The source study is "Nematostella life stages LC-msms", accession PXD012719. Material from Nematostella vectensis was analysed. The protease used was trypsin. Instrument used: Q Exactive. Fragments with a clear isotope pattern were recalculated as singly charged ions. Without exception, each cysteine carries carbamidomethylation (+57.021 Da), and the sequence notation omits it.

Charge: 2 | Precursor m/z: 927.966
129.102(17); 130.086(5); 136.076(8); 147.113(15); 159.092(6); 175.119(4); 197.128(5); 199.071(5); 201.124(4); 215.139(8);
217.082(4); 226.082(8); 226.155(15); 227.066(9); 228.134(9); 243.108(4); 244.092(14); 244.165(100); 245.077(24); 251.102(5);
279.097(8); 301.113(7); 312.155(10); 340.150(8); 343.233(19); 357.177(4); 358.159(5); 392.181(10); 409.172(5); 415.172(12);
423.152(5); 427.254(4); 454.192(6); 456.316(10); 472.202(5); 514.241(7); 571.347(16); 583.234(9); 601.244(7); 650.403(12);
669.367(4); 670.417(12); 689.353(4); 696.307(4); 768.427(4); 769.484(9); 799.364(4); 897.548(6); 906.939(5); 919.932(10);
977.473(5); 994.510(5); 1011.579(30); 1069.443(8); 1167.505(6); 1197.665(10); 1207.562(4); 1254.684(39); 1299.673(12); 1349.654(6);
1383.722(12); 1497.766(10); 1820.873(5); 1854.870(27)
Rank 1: EDINEGWNQVVDLVPK (prob. 99%)
PTMs: none; Molecular formula: C82H127N21O28; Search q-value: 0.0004; Protein's organism: Nematostella vectensis; Residues whose order the peaks leave open: E1-D2
Marked peaks:
m/z 129.102: y1-18
m/z 130.086: y1-17
m/z 147.113: y1
m/z 159.092: Imm-W
m/z 197.128: int VP
m/z 217.082: a2
m/z 226.082: int NE-18
m/z 226.155: y2-18
m/z 227.066: b2-18
m/z 228.134: int IN
m/z 243.108: int NQ
m/z 244.092: int NE
m/z 244.165: y2
m/z 245.077: b2
m/z 301.113: int NEG
m/z 340.150: b3-18
m/z 343.233: y3
m/z 357.177: int INE
m/z 358.159: b3
m/z 427.254: int VVDL
m/z 454.192: b4-18
m/z 456.316: y4
m/z 472.202: b4
m/z 571.347: y5
m/z 583.234: b5-18
m/z 601.244: b5
m/z 670.417: y6
m/z 769.484: y7
m/z 897.548: y8
m/z 1011.579: y9
m/z 1167.505: b10-18
m/z 1197.665: y10
m/z 1254.684: y11
m/z 1383.722: y12
m/z 1497.766: y13